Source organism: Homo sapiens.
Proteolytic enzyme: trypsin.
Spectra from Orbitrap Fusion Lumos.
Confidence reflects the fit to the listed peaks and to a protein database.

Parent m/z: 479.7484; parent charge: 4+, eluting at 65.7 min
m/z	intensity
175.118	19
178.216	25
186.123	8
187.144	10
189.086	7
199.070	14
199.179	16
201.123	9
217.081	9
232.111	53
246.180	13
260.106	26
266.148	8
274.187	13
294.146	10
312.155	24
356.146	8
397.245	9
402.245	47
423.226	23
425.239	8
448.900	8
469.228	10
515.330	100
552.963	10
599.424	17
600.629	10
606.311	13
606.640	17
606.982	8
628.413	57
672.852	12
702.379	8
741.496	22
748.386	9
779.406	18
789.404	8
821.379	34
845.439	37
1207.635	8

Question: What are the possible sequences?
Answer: VC(+57.02)VNVHSFKPEELMVK
P(correct): 99%

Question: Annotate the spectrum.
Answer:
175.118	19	unknown
178.216	25	unknown
186.123	8	unknown
187.144	10	unknown
189.086	7	unknown
199.070	14	unknown
199.179	16	unknown
201.123	9	unknown
217.081	9	unknown
232.111	53	a2
246.180	13	y2
260.106	26	b2
266.148	8	unknown
274.187	13	unknown
294.146	10	unknown
312.155	24	unknown
356.146	8	internal PEE
397.245	9	unknown
402.245	47	unknown
423.226	23	y7^2+
425.239	8	unknown
448.900	8	y11^3+
469.228	10	internal PEEL
515.330	100	unknown
552.963	10	y14^3+
599.424	17	unknown
600.629	10	unknown
606.311	13	y15^3+
606.640	17	unknown
606.982	8	unknown
628.413	57	unknown
672.852	12	y11^2+
702.379	8	unknown
741.496	22	unknown
748.386	9	y6
779.406	18	y13^2+
789.404	8	unknown
821.379	34	unknown
845.439	37	y7
1207.635	8	y10
Likely interfering peptide: ESLLLQVR [z=2] - y1 (175.118); b2 (217.081); y2 (274.187); y3 (402.245); y4 (515.330); y5 (628.413); y6 (741.496)